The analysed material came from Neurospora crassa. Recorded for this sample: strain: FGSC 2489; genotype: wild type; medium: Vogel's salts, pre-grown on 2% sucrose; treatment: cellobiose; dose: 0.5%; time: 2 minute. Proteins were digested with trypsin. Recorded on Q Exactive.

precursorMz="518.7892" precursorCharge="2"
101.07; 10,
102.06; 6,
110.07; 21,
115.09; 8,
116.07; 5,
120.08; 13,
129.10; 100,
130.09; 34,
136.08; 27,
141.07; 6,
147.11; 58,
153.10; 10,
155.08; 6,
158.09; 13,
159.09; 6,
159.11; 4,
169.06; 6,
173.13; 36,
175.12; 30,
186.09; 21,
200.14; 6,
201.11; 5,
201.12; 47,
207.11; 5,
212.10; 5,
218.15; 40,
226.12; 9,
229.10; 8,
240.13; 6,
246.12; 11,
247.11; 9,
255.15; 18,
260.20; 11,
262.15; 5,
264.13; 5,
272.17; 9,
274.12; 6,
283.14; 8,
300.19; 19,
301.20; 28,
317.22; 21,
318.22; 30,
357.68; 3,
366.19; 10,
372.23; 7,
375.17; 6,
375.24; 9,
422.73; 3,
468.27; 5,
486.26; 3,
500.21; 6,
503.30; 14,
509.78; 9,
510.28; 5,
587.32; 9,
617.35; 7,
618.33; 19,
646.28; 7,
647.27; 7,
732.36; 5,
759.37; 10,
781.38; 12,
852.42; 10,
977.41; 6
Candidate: QYKDEILK
Chance of being right: 0.90
PTMs: none
Precursor error: +3.6 ppm
Matched intensity: 34%
Cleavages seen: 3 of 7
Protein: dihydrolipoyllysine-residue succinyltransferase (NCU02438, Q7S3Y3)
Location: 235-242
Protein's organism: Neurospora crassa
Fragment matches: [(147.11, "y1"), (260.20, "y2"), (617.35, "y5"), (129.10, "y1-18"), (130.09, "y1-17"), (274.12, "b2-18"), (646.28, "b5-18"), (647.27, "b5-17"), (759.37, "b6-18"), (101.07, "a1"), (264.13, "a2"), (509.78, "prec-18^2"), (510.28, "prec-17^2"), (486.26, "int(KDEI)"), (102.06, "imm. E"), (136.08, "imm. Y")]